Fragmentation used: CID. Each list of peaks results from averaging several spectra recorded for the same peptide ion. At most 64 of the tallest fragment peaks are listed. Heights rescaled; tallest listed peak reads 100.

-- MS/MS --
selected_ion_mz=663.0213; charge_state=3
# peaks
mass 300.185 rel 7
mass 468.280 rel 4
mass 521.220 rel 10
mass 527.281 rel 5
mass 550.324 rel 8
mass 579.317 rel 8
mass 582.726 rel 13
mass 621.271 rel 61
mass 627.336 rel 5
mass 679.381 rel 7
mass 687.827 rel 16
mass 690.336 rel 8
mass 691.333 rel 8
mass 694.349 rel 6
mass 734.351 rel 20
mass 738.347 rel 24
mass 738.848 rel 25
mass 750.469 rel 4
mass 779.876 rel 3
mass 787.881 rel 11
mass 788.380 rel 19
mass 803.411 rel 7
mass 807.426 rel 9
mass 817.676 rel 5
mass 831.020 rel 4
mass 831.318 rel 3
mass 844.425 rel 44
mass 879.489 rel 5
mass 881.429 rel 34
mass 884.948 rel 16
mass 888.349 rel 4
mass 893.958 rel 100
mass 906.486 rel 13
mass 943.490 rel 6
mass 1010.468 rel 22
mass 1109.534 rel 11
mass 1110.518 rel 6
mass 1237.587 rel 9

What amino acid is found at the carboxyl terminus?
Arginine, symbol R.

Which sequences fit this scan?
TVVLVTHQVEFLTETDR (99%)

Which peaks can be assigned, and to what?
300.185 -> b3 | 621.271 -> y5 | 627.336 -> b11++ | 687.827 -> y11++ | 734.351 -> y6 | 738.347 -> y12++ | 738.848 -> y12++ M+1 | 787.881 -> y13++ | 788.380 -> y13++ M+1 | 844.425 -> y14++ | 881.429 -> y7 | 884.948 -> y15-H2O++ | 893.958 -> y15++ | 943.490 -> y16++ | 1010.468 -> y8 | 1109.534 -> y9 | 1110.518 -> y9 M+1 | 1237.587 -> y10

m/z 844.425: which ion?
m/z 844.425: y14++, the last 14 residues (LVTHQVEFLTETDR), charge 2+.